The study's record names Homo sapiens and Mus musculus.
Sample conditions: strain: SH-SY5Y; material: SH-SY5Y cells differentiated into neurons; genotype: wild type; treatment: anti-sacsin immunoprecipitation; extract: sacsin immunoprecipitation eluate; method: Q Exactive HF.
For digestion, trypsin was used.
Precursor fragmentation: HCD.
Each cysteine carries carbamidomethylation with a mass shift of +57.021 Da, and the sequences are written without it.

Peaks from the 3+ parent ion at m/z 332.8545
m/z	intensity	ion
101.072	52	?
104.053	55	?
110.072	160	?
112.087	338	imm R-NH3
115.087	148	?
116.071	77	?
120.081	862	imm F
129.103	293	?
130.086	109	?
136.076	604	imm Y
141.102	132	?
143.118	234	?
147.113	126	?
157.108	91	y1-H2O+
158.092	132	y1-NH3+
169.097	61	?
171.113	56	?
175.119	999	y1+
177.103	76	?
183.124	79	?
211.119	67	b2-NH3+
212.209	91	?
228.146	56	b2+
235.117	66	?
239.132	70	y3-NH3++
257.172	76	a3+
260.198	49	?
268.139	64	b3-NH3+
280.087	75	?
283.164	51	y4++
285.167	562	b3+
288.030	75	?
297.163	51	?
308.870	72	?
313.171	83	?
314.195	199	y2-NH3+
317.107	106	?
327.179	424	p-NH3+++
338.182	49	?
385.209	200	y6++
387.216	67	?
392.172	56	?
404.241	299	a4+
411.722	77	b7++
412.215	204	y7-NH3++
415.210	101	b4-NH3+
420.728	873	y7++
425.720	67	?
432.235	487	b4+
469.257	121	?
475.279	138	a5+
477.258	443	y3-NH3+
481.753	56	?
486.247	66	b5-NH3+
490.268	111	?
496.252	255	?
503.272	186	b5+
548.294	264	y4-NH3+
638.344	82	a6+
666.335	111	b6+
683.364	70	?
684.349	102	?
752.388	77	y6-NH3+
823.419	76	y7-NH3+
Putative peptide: RAGFAYRR, probability 0.99
Error: +0.3 ppm | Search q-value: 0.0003 | Precursor neutral mass: 995.542 Da